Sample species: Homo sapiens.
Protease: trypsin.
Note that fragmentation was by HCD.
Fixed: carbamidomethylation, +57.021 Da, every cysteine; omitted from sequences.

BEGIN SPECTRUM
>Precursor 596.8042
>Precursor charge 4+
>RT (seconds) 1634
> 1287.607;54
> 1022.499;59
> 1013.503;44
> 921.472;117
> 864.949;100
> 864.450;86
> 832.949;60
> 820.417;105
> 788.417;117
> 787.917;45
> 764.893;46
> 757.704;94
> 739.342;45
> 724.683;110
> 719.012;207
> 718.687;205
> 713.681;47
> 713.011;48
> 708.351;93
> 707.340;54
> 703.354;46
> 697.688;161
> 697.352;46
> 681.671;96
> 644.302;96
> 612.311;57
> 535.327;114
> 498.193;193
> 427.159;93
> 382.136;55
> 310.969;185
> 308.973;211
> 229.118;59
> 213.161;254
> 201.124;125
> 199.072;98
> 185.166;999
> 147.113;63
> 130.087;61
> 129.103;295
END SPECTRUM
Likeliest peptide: LVESNNAQIKHENEQDM(ox)LKK (99%)
Modifications: oxidation on M17
Calculated monoisotopic mass: 2383.1802 Da
Precursor mass error: +3.2 ppm
Explained intensity: 60%
Protein match: Cilia- and flagella-associated protein 53 (CFAP53, Q96M91)
Taxon: Homo sapiens
Precursor neutral mass: 2383.188 Da
Stretches of unproven order: S4-N5, A7-Q8, H11-D16, M17-K19
Peak assignments:
185.17  a2
129.10  y1-H2O
213.16  b2
201.12  internal VE-CO
921.47  y15++
535.33  y4
724.68  y18+++
820.42  y13-NH3++
864.95  y14++ iso1
681.67  y17+++
644.30  y10++
757.70  y19+++
708.35  y11++
864.45  y14++
147.11  y1
130.09  y1-NH3
229.12  internal VE
1287.61  y10
764.89  y12++
1013.50  y17-NH3++